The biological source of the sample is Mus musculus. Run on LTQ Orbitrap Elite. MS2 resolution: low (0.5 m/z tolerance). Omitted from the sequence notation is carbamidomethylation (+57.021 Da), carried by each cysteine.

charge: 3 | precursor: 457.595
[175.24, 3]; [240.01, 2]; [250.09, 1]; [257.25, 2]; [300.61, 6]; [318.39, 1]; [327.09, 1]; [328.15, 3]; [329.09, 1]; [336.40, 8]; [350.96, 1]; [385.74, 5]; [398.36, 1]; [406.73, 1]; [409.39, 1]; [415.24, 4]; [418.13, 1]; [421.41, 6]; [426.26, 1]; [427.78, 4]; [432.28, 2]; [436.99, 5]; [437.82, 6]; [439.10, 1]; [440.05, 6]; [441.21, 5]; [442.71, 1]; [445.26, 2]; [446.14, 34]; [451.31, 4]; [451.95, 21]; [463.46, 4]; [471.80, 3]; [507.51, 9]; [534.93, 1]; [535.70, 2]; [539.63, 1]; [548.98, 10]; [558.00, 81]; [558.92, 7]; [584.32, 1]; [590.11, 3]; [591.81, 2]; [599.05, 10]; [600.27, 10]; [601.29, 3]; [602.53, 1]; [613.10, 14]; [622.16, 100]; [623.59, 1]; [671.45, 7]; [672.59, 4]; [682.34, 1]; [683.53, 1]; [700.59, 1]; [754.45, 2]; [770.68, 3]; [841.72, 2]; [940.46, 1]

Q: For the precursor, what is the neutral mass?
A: Applying (m/z − 1.00728) × 3 yields 1369.763 Da.

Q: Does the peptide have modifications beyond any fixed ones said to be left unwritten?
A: Yes. To be listed: acetylation on the N-terminus.

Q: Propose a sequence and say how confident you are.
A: {"[+42.0106]-FSWHVIKQKR": "99%"}

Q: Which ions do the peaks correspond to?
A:
m/z 175.24: y1
m/z 600.27: b4
m/z 300.61: b4++
m/z 599.05: b9++
m/z 451.95: precursor-H2O+++
m/z 601.29: b4 M+1

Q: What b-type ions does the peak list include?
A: b4 and b9.